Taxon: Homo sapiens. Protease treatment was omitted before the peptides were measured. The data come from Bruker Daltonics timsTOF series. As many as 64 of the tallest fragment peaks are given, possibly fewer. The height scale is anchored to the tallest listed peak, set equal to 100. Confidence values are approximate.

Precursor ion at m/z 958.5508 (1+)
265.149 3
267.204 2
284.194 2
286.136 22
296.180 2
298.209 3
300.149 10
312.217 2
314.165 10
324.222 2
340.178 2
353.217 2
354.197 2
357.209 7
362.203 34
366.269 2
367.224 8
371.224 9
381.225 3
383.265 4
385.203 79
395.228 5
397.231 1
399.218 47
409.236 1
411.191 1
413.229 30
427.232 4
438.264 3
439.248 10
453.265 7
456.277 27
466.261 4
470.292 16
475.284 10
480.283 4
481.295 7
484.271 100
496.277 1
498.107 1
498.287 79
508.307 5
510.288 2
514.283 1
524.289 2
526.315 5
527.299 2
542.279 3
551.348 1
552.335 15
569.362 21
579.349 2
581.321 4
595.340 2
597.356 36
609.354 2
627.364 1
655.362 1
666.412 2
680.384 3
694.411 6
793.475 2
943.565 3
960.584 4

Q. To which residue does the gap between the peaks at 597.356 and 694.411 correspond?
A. The peaks are 97.055 apart, matching proline (P) with residue mass 97.053.

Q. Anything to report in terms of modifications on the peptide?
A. The answer is no.

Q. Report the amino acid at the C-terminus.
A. F (phenylalanine).

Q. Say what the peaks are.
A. 265.149 [y2] | 362.203 [y3] | 475.284 [y4] | 298.209 [b3] | 413.229 [b4] | 484.271 [b5] | 597.356 [b6] | 694.411 [b7] | 793.475 [b8] | 395.228 [b4-H2O] | 466.261 [b5-H2O] | 579.349 [b6-H2O] | 456.277 [a5] | 569.362 [a6] | 666.412 [a7] | 286.136 [internal-VDA] | 300.149 [internal-DAI] | 314.165 [internal-VVD] | 385.203 [internal-VVDA] | 399.218 [internal-VDAI]

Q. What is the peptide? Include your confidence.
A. VVVDAIPVF
Certainty: 99%
Also possible: n/a

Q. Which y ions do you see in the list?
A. y2, y3 and y4.

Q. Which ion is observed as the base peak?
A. m/z 484.271 is due to b5, that is, the first 5 residues (VVVDA), charge 1+.

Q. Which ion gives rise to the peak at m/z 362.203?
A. The ion observed at m/z 362.203 is y3. It represents the last 3 residues (PVF), charge 1+.

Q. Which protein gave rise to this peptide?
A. E3 ubiquitin-protein ligase TRIP12 (TRIP12, Q14669), residues 518 to 526.